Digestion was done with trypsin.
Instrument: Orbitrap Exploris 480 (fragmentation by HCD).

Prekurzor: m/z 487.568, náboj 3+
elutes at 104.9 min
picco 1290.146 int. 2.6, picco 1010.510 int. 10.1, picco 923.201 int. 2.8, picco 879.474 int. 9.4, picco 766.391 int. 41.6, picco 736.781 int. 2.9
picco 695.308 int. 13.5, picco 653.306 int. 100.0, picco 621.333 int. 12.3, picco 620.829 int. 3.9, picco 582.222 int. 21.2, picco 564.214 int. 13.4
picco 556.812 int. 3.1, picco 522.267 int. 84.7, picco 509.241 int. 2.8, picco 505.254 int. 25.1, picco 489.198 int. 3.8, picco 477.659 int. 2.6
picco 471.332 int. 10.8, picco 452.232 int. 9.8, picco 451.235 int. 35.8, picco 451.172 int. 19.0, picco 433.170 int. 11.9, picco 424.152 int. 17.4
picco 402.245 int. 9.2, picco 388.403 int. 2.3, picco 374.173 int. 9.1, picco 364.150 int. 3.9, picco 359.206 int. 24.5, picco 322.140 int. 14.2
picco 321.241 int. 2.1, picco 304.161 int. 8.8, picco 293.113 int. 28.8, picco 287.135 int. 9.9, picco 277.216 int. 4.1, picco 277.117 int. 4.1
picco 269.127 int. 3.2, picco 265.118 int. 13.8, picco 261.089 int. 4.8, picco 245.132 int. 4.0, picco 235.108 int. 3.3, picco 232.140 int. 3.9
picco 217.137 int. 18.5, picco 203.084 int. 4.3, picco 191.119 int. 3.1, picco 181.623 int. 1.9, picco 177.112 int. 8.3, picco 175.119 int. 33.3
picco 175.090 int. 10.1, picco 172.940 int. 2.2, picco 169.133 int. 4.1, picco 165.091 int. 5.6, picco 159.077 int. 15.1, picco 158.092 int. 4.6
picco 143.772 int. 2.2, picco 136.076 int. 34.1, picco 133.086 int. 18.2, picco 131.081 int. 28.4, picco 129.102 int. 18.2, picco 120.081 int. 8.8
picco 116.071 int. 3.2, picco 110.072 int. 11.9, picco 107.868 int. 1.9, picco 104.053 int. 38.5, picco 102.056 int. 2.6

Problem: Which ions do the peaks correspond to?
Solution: 175.12 = y1 +R; 304.16 = y2 +E; 451.24 = y3 +F; 522.27 = y4 +A; 653.31 = y5 +M; 766.39 = y6 +L; 879.47 = y7 +I; 1010.51 = y8 +M; 159.08 = b2 +SA; 322.14 = b3 +Y; 582.22 = b5 +EM; 695.31 = b6 +I; 158.09 = y1-NH3; 287.14 = y2-NH3; 433.17 = b4-H2O; 564.21 = b5-H2O; 131.08 = a2; 175.09 = internal MA-CO; 203.08 = internal MA; 217.14 = internal MI-CO; 235.11 = internal AY; 245.13 = internal MI; 261.09 = internal EM; 265.12 = internal YE-CO; 277.12 = internal FE; 293.11 = internal YE; 364.15 = internal AYE; 374.17 = internal EMI; 424.15 = internal YEM; 102.06 = imm. E; 104.05 = imm. M; 120.08 = imm. F; 136.08 = imm. Y

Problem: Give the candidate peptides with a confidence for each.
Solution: SAYEMILMAFER
Certainty: 0.99
Alternatives: none found

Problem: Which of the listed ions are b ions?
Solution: b2, b3, b5 and b6.

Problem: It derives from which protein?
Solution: Import inner membrane translocase, subunit Tim44 (Pden_2786, A1B5S6), residues 96 to 107.

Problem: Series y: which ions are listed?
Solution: y1, y2, y3, y4, y5, y6, y7 and y8.